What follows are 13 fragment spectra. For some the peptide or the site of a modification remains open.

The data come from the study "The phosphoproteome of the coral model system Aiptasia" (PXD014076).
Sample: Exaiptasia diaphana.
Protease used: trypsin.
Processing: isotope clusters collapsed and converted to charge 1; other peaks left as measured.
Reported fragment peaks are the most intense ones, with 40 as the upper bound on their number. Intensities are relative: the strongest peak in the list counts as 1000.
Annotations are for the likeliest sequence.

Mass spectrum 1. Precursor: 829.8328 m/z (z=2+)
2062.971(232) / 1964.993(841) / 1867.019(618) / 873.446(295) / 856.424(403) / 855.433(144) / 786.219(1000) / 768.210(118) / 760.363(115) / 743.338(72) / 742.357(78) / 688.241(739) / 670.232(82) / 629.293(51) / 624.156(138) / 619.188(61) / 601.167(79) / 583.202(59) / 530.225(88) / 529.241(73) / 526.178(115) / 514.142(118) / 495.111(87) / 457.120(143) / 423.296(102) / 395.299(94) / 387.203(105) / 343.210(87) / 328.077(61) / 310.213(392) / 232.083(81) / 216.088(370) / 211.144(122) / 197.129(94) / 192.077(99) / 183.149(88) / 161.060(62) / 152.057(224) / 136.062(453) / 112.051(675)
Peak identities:
786.219,y7
760.363,b7
873.446,b8
688.241,y7-H3PO4
768.210,y7-H2O
529.241,b5-H2O
530.225,b5-NH3
629.293,b6-NH3
742.357,b7-H2O
743.338,b7-NH3
855.433,b8-H2O
856.424,b8-NH3
495.111,PS(+79.97)DD internal
624.156,PS(+79.97)DDE internal
First choice: QFGVDVNIPS(+79.97)DDEGS
Probability: 0.35
Alternative assignments: QFGVDVNIPSDDEGS(+79.97) (confidence 0.25); none of these (confidence 0.40)
Localization is not certain.

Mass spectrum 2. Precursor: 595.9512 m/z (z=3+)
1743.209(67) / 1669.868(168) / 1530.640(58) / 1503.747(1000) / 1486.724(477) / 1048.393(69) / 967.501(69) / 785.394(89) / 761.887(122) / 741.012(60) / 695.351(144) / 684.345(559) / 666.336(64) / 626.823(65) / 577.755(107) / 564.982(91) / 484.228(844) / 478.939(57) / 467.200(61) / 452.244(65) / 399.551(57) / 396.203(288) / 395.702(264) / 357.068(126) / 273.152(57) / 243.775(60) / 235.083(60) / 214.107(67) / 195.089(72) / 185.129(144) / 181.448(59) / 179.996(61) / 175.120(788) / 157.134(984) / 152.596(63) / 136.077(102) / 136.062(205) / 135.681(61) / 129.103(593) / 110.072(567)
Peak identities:
175.120,y1
214.107,y3++
484.228,y4
684.345,y6
785.394,y7
185.129,b2
467.200,y4-NH3
666.336,y6-H2O
967.501,y9-H3PO4
626.823,y11-H3PO4++
695.351,y12-H3PO4++
1503.747,y13-H3PO4
395.702,b7-H3PO4++
452.244,b8-H3PO4++
157.134,a2
195.089,GH internal
110.072,immonium H
First choice: ALNHRES(+79.97)LTSLGHDR
Probability: 0.99

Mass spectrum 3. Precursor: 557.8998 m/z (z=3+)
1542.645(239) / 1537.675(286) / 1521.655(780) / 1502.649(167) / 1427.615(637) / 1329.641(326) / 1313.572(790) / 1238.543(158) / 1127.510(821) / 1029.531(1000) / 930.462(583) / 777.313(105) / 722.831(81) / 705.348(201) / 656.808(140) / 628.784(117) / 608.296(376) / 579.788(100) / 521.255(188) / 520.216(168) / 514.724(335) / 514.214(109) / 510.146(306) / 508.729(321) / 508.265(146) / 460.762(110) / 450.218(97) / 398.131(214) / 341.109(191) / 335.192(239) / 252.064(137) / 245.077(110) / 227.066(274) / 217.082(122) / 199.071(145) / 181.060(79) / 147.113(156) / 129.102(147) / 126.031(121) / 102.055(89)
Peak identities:
147.113,y1
335.192,y3
450.218,y4
521.255,y5
705.348,y7
514.724,y9++
1127.510,y10
628.784,y11++
1313.572,y12
1427.615,y13
1542.645,y14
245.077,b2
129.102,y1-H2O
930.462,y9-H3PO4
1029.531,y10-H3PO4
1238.543,y11-H2O
579.788,y11-H3PO4++
1329.641,y13-H3PO4
722.831,y14-H3PO4++
227.066,b2-H2O
341.109,b3-H2O
398.131,b4-H2O
102.055,a1
217.082,a2
First choice: EDNGEVRS(+79.97)PSADSTK
Probability: 0.95

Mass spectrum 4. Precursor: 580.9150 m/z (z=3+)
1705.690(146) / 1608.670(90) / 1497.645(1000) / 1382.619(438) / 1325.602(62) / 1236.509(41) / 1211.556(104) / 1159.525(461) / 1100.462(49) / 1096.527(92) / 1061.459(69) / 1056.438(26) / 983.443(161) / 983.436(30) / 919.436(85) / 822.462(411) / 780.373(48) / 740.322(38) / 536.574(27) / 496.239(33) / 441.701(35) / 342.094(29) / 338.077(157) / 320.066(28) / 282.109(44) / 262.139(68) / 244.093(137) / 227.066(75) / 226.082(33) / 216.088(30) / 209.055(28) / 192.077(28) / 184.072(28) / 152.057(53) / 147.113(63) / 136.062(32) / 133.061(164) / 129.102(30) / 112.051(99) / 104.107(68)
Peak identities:
147.113,y1
262.139,y2
496.239,y4
441.701,y7++
983.443,y8
1096.527,y9
1211.556,y10
1325.602,y11
1382.619,y12
1497.645,y13
244.093,b2
129.102,y1-H2O
740.322,y13-H2O++
1608.670,y14-NH3
226.082,b2-H2O
227.066,b2-NH3
342.094,b3-NH3
First choice: DQDGNDITDRDAYDK
Probability: 0.99

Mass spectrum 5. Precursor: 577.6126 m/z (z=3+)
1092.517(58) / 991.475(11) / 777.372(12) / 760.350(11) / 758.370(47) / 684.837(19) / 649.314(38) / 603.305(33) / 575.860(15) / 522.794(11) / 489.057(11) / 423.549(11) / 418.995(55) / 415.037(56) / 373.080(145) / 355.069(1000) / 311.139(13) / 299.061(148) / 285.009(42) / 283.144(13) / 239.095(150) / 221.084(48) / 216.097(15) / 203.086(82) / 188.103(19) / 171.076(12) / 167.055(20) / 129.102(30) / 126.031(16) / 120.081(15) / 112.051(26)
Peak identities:
649.314,y6
777.372,y7
991.475,y9
1092.517,y10
603.305,y11++
684.837,y12++
758.370,y13++
216.097,b2
129.102,y1-H2O
760.350,y7-NH3
188.103,a2
120.081,immonium F
First choice: NTFYITDVQDSDKGK
Probability: 0.90

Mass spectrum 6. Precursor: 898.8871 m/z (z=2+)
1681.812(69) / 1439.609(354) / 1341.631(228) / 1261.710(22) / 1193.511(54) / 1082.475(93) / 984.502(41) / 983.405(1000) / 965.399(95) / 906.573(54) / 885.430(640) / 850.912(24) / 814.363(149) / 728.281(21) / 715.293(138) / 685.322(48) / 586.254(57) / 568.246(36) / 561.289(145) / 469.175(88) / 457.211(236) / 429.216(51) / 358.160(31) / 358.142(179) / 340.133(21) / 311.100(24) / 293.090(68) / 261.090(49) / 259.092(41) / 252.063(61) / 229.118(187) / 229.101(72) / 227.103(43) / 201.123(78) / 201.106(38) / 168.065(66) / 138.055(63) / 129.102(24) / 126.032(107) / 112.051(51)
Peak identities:
561.289,y5
728.281,y6
983.405,y9
1082.475,y10
1439.609,y13
229.118,b2
358.160,b3
586.254,b5
715.293,b6
814.363,b7
129.102,y1-H2O
885.430,y9-H3PO4
965.399,y9-H2O
984.502,y10-H3PO4
1193.511,y11-H2O
1341.631,y13-H3PO4
568.246,b5-H2O
201.123,a2
201.106,PM-CO internal
227.103,EP internal
229.101,PM internal
259.092,EE internal
261.090,ME internal
340.133,EPM-H2O internal
358.142,EPM internal
457.211,PMEV internal
First choice: VEEPMEVPSAS(+79.97)PESTK
Probability: 0.85
Alternative assignments: none of these (confidence 0.15)

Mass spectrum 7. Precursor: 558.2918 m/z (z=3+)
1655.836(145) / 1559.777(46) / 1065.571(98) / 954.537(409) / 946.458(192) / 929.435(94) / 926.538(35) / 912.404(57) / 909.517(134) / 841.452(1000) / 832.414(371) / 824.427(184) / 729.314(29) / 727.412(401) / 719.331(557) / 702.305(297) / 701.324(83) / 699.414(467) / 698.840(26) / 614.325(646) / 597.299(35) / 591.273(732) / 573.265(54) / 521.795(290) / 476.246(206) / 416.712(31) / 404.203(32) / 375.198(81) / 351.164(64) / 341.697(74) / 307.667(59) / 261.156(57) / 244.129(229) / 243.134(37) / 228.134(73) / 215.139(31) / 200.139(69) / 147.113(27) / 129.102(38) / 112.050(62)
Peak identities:
147.113,y1
261.156,y2
375.198,y3
476.246,y4
591.273,y5
719.331,y6
832.414,y7
416.712,y7++
946.458,y8
1559.777,y13
243.134,b2
614.325,b5
307.667,b5++
727.412,b6
841.452,b7
954.537,b8
129.102,y1-H2O
244.129,y2-NH3
573.265,y5-H2O
701.324,y6-H2O
702.305,y6-NH3
351.164,y6-H2O++
929.435,y8-NH3
597.299,b5-NH3
824.427,b7-NH3
1065.571,b9-NH3
215.139,a2
699.414,a6
926.538,a8
200.139,NI-CO internal
228.134,NI internal
First choice: LERTNINLQDTNNK
Probability: 0.99

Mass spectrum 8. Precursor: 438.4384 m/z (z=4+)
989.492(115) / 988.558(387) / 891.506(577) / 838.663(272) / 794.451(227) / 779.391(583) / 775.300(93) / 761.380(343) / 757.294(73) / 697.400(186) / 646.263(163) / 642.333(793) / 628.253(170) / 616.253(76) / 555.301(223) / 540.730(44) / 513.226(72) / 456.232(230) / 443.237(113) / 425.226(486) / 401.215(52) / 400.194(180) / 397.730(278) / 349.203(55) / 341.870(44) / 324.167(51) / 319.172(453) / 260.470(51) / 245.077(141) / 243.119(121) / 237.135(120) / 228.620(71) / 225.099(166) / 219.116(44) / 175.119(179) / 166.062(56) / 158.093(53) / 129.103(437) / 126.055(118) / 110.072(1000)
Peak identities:
175.119,y1
319.172,y3
456.232,y4
228.620,y4++
555.301,y5
642.333,y6
779.391,y7
260.470,y7+++
158.093,y1-NH3
761.380,y7-H2O
989.492,y9-H2O
400.194,b4-H3PO4
646.263,b6-H3PO4
775.300,b7-H3PO4
225.099,HS internal
237.135,VH internal
245.077,DE internal
324.167,VHS internal
110.072,immonium H
First choice: RSSS(+79.97)MDEVHSVHSGR
Probability: 0.40
Alternative assignments: RSS(+79.97)SMDEVHSVHSGR (confidence 0.30); RS(+79.97)SSMDEVHSVHSGR (confidence 0.30)
Localization is not certain.

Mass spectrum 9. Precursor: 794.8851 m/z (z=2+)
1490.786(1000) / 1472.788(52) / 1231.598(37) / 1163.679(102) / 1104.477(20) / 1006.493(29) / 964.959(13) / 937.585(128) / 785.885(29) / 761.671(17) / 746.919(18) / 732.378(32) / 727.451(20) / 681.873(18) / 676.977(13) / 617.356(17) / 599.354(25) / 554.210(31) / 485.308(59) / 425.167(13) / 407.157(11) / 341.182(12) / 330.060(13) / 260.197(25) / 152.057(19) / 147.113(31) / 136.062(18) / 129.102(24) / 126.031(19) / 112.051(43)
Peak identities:
147.113,y1
260.197,y2
485.308,y4
599.354,y5
727.451,y6
937.585,y8
1163.679,y10
1104.477,b9
129.102,y1-H2O
425.167,b4-H3PO4
554.210,b5-H3PO4
1006.493,b9-H3PO4
1231.598,b11-H3PO4
785.885,precursor-H2O++
First choice: (+42.01)-SES(+79.97)PEPIKNPQIK
Probability: 0.60
Alternative assignments: (+42.01)-S(+79.97)ESPEPIKNPQIK (confidence 0.35)
Localization is not certain.

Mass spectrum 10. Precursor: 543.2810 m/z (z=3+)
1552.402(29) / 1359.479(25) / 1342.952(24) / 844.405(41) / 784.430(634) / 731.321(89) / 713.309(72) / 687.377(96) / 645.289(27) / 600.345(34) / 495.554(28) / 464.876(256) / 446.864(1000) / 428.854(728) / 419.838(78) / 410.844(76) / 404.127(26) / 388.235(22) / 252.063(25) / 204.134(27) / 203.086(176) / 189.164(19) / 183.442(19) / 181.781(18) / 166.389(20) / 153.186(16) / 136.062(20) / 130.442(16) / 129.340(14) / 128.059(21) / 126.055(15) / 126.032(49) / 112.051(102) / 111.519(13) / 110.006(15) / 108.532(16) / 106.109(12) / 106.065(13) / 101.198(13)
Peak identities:
600.345,y5
687.377,y6
784.430,y7
731.321,b7
844.405,b8
713.309,b7-H2O
First choice: AKDEAESLPSTNPIR
Probability: 0.90

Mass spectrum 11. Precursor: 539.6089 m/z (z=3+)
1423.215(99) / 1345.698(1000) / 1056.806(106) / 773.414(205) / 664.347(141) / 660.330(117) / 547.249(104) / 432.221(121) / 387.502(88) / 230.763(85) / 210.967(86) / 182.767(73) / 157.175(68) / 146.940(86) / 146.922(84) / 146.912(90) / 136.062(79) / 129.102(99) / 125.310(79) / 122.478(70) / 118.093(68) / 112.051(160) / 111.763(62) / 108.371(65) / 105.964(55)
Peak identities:
432.221,y3
547.249,y4
660.330,y5
773.414,y6
1345.698,y11
664.347,y11-H2O++
First choice: DGVESLDKLLDQER
Probability: 0.90

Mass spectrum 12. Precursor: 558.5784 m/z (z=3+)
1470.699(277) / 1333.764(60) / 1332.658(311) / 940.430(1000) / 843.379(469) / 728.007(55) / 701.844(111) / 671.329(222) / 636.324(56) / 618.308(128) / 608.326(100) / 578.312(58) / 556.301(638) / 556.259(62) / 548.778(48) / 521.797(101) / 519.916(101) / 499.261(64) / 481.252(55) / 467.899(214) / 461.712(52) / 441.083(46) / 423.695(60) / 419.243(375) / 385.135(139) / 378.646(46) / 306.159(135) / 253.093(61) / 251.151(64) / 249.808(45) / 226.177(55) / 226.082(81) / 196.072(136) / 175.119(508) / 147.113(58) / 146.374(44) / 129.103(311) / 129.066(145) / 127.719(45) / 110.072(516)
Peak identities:
175.119,y1
306.159,y2
419.243,y3
556.301,y4
671.329,y5
843.379,y7
940.430,y8
1332.658,y11
461.712,y8-H2O++
499.261,b5-H3PO4
636.324,b6-H3PO4
251.151,HI internal
253.093,DH internal
385.135,PGDD internal
110.072,immonium H
First choice: S(+79.97)SSVRHPGDDHIMR
Probability: 0.45
Alternative assignments: SSS(+79.97)VRHPGDDHIMR (confidence 0.30); SS(+79.97)SVRHPGDDHIMR (confidence 0.25)
Localization is not certain.

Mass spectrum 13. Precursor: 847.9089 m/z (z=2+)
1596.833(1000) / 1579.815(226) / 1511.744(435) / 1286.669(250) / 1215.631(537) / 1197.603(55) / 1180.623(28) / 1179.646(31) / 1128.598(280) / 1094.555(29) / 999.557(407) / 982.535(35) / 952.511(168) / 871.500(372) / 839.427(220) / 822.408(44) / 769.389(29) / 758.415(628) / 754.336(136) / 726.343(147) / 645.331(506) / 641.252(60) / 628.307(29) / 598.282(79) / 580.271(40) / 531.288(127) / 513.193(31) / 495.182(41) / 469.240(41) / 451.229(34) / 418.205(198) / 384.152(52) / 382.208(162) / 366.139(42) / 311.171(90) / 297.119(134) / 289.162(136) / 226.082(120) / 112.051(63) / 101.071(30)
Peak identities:
289.162,y2
418.205,y3
531.288,y4
645.331,y5
758.415,y6
871.500,y7
999.557,y8
1128.598,y9
1215.631,y10
1286.669,y11
628.307,y5-NH3
982.535,y8-NH3
311.171,b3-H3PO4
382.208,b4-H3PO4
469.240,b5-H3PO4
598.282,b6-H3PO4
726.343,b7-H3PO4
839.427,b8-H3PO4
952.511,b9-H3PO4
1179.646,b11-H3PO4
101.071,immonium Q
First choice: LS(+79.97)QASEQIINLENR
Probability: 0.99